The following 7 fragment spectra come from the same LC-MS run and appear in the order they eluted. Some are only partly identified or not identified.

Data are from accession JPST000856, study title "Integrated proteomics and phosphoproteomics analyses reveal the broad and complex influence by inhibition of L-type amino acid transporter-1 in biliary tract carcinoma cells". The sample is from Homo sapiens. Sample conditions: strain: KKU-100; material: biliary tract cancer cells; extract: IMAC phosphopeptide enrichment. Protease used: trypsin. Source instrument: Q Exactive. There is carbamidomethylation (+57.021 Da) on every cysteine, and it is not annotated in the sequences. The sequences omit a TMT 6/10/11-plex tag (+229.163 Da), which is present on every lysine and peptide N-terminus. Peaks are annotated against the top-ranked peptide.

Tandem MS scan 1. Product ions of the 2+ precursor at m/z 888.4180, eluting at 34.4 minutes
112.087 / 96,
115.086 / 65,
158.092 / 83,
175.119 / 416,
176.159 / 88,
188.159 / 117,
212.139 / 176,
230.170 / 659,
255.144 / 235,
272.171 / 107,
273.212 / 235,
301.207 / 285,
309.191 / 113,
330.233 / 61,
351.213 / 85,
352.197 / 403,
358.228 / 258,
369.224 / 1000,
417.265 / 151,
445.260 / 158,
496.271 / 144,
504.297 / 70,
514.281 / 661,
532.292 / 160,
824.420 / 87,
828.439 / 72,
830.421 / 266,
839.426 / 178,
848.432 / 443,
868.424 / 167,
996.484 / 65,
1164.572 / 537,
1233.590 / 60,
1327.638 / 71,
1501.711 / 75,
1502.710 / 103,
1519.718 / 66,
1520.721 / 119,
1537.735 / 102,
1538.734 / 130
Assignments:
ion	m/z
y(1) +R	175.119
y(2) +P	272.171
y(3) +P	369.224
y(8)	868.424
y(9) +Q	996.484
y(11) +PA	1164.572
b(1) +A	301.207
b(2) +G	358.228
b(3) +S	445.260
y(1)-NH3	158.092
y(2)-NH3	255.144
y(3)-H2O	351.213
y(3)-NH3	352.197
y(12)-H3PO4	1233.590
b(4)-H3PO4	514.281
a(1)	273.212
a(2)	330.233
a(3)	417.265
precursor-H3PO4 2+	839.426
R-NH3 immonium	112.087
intact tag	230.170
Likeliest peptide: AGSS[+79.9663]PAQGAQNEPPR - 0.99
Chemical formula: C67[13C]4H116N22[15N]O28P
Backbone bonds with an ion: 9 of 14

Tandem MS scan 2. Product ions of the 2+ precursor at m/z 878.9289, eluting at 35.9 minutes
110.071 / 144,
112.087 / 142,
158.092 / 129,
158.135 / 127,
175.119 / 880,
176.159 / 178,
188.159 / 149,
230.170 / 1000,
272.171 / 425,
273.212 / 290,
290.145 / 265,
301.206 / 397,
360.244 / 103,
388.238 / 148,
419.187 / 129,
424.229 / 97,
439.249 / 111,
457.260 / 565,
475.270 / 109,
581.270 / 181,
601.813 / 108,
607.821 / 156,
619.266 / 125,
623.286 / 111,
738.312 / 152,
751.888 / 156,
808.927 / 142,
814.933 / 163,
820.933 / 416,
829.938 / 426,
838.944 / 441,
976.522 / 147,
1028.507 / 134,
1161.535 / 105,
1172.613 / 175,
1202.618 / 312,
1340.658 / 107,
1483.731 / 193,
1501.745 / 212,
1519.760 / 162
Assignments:
ion	m/z
y(1) +R	175.119
y(2) +D	290.145
y(3) +E	419.187
y(5) +AE	619.266
y(6) +K	976.522
y(8) +PE	1202.618
y(8) 2+	601.813
b(1) +A	301.206
b(2) +S	388.238
y(1)-NH3	158.092
b(3)-H3PO4	457.260
a(1)	273.212
a(2)	360.244
precursor-H3PO4 2+	829.938
R-NH3 immonium	112.087
intact tag	230.170
Likeliest peptide: ASS[+79.9663]PEKAEEDR - 0.99
Chemical formula: C64[13C]8H120N17[15N]2O29P
Backbone bonds with an ion: 8 of 10

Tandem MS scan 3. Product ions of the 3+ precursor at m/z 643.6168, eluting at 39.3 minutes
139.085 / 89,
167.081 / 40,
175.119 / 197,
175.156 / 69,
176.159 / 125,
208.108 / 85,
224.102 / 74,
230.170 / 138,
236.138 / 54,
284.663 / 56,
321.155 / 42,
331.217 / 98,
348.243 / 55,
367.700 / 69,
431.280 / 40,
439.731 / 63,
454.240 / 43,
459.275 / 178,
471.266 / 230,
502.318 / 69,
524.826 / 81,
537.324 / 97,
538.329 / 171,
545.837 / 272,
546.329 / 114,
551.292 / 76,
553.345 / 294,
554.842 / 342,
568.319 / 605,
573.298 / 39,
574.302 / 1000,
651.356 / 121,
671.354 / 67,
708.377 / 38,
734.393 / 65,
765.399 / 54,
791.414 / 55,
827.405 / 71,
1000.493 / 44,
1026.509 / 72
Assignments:
ion	m/z
y(1) +R	175.119
y(4) +PQA	471.266
y(4) 2+	236.138
y(5) +P	568.319
y(5) 2+	284.663
b(1) +T	331.217
b(2) +Q	459.275
b(3) +D	574.302
b(4) +P	671.354
y(4)-NH3	454.240
y(5)-NH3	551.292
y(6)-H3PO4	651.356
b(6)-H3PO4	827.405
a(2)	431.280
intact tag	230.170
Likeliest peptide: TQDPSS[+79.9663]PGTT[+79.9663]PPQAR - 0.70; else TQDPS[+79.9663]SPGTT[+79.9663]PPQAR - 0.15; else TQDPSSPGT[+79.9663]T[+79.9663]PPQAR - 0.10
The peaks do not settle the modification site.

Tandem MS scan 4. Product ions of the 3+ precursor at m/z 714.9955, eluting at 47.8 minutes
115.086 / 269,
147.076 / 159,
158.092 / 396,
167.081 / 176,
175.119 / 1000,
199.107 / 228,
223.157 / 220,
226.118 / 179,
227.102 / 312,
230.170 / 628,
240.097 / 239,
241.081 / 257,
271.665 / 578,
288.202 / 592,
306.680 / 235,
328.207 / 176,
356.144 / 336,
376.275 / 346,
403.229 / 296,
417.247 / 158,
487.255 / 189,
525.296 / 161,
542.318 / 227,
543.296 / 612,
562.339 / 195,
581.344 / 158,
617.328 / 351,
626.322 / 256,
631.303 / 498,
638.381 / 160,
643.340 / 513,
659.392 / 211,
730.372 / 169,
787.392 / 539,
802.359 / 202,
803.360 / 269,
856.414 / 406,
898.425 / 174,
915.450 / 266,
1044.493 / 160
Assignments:
ion	m/z
y(1) +R	175.119
y(2) +L	288.202
y(3) +E	417.247
y(5) +PE	643.340
y(6) +S	730.372
y(7) +G	787.392
y(8) +Q	915.450
y(9) +E	1044.493
y(1)-NH3	158.092
y(8)-NH3	898.425
b(3)-H3PO4 2+	271.665
b(4)-H3PO4 2+	328.207
internal PE-CO	199.107
internal PE	227.102
internal PEE	356.144
intact tag	230.170
Likeliest peptide: RSS[+79.9663]LCGEEQGSPEELR - 0.75; else RS[+79.9663]SLCGEEQGSPEELR - 0.25
The peaks do not settle the modification site.

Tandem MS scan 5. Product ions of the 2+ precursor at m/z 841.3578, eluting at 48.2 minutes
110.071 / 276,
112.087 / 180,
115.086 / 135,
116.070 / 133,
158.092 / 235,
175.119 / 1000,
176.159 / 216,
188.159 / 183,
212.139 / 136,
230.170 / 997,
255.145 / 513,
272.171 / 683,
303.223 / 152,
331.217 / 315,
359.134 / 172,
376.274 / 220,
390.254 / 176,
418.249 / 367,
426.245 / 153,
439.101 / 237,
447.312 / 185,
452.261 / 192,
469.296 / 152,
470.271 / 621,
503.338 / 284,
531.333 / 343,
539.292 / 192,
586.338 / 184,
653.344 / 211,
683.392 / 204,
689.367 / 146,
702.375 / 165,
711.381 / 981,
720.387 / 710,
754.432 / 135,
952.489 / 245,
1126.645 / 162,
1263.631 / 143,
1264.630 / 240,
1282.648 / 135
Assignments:
ion	m/z
y(1) +R	175.119
y(2) +P	272.171
y(4) +PT	470.271
b(1) +T	331.217
b(2) +S	418.249
b(3) +L	531.333
y(1)-NH3	158.092
y(2)-NH3	255.145
y(4)-H2O	452.261
y(5)-H3PO4	539.292
a(1)	303.223
a(2)	390.254
a(3)	503.338
R-NH3 immonium	112.087
intact tag	230.170
Likeliest peptide: TSLM[+15.9949]S[+79.9663]AES[+79.9663]PTPR - 0.90; else TSLM[+15.9949]S[+79.9663]AESPT[+79.9663]PR - 0.05
The peaks do not settle the modification site.
Chemical formula: C60[13C]4H111N16[15N]O29P2S
Backbone bonds with an ion: 6 of 11

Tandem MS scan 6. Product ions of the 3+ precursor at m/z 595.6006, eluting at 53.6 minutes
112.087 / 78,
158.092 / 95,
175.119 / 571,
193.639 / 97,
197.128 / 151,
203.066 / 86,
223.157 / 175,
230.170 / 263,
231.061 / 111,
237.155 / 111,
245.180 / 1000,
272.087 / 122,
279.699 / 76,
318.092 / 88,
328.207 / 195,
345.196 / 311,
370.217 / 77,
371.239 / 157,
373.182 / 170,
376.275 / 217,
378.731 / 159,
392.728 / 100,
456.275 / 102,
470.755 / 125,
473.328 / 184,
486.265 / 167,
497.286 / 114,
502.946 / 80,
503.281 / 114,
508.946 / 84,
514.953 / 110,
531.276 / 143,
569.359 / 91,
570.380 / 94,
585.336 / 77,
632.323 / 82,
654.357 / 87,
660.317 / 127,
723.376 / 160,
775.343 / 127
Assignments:
ion	m/z
y(1) +R	175.119
b(1) 2+ +R	193.639
b(2) 2+ +S	237.155
y(1)-NH3	158.092
y(3)-CH4SO	373.182
y(4)-CH4SO	486.265
y(5)-CH4SO	585.336
b(2)-NH3	456.275
b(3)-NH3	569.359
b(4)-H3PO4 2+	328.207
b(5)-H3PO4 2+	392.728
R-NH3 immonium	112.087
intact tag	230.170
Likeliest peptide: RSLS[+79.9663]ESS[+79.9663]VIM[+15.9949]DR - 0.45; else RSLS[+79.9663]ES[+79.9663]SVIM[+15.9949]DR - 0.40
The peaks do not settle the modification site.

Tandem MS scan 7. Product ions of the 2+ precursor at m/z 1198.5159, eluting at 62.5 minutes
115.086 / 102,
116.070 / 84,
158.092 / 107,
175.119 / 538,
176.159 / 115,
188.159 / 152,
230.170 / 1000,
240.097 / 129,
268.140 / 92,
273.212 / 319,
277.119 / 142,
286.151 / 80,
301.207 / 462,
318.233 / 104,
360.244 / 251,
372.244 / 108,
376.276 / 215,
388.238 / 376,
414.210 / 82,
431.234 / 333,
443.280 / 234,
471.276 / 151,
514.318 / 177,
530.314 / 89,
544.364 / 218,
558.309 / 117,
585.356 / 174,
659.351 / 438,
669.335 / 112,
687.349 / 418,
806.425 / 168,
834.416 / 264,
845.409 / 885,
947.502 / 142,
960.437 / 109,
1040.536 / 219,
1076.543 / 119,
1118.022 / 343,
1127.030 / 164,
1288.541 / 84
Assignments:
ion	m/z
y(1) +R	175.119
y(3) +QQ	431.234
y(5) +VE	659.351
y(7) +GE	845.409
y(8) +D	960.437
b(1) +A	301.207
b(2) +S	388.238
y(1)-NH3	158.092
y(2)-NH3	286.151
y(3)-NH3	414.210
b(3)-CH4SO	471.276
a(1)	273.212
a(2)	360.244
internal EF	277.119
intact tag	230.170
Likeliest peptide: ASM[+15.9949]S[+79.9663]EFLESEDGEVEQQR - 0.80; else ASM[+15.9949]SEFLES[+79.9663]EDGEVEQQR - 0.05
The peaks do not settle the modification site.